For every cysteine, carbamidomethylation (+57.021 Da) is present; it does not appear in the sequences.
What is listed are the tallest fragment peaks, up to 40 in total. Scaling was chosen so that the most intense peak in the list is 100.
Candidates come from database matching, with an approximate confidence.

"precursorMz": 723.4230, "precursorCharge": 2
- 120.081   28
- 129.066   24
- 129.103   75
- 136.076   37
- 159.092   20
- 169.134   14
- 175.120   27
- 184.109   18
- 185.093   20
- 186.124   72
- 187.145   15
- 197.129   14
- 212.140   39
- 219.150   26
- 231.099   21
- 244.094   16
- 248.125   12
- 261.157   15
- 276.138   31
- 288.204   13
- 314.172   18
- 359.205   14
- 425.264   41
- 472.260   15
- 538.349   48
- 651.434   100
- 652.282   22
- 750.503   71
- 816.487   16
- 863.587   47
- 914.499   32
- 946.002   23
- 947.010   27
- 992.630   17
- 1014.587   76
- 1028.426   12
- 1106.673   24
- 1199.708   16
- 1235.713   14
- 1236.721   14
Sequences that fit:
1) FVGKPTILDTINK (0.65)
Matched peaks:
261.157 → y2
816.487 → y7
1014.587 → y9
1199.708 → y11
129.103 → y1-H2O
219.150 → a2
120.081 → imm(F)

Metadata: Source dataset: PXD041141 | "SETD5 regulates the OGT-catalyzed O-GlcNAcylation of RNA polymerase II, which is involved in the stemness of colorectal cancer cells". Sample source (organism): Homo sapiens. Enzyme: trypsin. Fragmentation by HCD; spectra measured on Orbitrap Fusion Lumos.